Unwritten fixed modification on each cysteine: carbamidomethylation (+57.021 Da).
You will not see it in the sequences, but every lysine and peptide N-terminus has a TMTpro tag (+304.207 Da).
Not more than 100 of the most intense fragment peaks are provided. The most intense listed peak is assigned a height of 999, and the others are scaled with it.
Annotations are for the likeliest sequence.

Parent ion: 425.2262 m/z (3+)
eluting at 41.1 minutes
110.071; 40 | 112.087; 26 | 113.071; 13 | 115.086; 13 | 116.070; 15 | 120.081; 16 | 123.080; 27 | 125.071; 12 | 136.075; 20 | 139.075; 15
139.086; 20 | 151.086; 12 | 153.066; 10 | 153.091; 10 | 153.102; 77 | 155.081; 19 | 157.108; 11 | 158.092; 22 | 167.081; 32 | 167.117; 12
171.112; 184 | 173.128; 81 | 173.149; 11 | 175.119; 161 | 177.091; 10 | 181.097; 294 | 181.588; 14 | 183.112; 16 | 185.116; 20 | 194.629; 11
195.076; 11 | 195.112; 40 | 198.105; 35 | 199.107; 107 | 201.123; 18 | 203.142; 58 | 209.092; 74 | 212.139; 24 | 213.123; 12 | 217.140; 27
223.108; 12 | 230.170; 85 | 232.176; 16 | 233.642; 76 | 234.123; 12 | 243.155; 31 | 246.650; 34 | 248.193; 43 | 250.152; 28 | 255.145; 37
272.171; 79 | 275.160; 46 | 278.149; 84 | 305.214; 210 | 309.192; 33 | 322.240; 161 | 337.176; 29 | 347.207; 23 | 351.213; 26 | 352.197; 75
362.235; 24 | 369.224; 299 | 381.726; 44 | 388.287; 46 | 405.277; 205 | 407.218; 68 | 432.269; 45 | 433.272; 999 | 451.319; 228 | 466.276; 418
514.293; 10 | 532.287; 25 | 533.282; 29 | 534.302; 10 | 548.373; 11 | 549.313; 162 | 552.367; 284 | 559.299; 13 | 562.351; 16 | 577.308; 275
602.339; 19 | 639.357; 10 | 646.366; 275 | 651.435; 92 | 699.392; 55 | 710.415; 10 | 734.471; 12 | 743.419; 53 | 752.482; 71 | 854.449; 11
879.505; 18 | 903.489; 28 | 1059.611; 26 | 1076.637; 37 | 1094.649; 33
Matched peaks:
m/z 175.119: y1
m/z 272.171: y2
m/z 369.224: y3
m/z 185.116: y3++
m/z 466.276: y4
m/z 233.642: y4++
m/z 433.272: b1
m/z 157.108: y1-H2O
m/z 158.092: y1-NH3
m/z 255.145: y2-NH3
m/z 351.213: y3-H2O
m/z 352.197: y3-NH3
m/z 549.313: y5-H3PO4
m/z 275.160: y5-H3PO4++
m/z 646.366: y6-H3PO4
m/z 743.419: y7-H3PO4
m/z 710.415: b4-H3PO4
m/z 405.277: a1
m/z 167.117: int(PP-CO)
m/z 195.112: int(PP)
m/z 112.087: imm(R-NH3)
m/z 305.214: tag ion
Hits:
#1 QPPT[Phospho]PPPR | 0.99
Modifications: phosphorylation on T4
Elemental formula: C48[13C]7H90N13[15N]2O17P
Calculated mass: 1272.6552 Da
Precursor error: +1.2 ppm
Share of listed intensity explained: 48%
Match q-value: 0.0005
Protein: Rho guanine nucleotide exchange factor 17 (Arhgef17, Q80U35)
Residues: 167-174
Organism: Mus musculus
Residues whose order the peaks leave open: P2-T4

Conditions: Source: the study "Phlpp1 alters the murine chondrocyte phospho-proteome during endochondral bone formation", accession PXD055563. The sample derives from Mus musculus. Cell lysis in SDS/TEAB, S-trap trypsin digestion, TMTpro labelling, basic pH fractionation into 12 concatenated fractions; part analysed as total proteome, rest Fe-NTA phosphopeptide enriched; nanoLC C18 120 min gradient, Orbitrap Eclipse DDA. Sample details: material: chondrocytes; extract: phosphopeptide enriched (Fe-NTA); fraction: 12. Digestion was done with trypsin.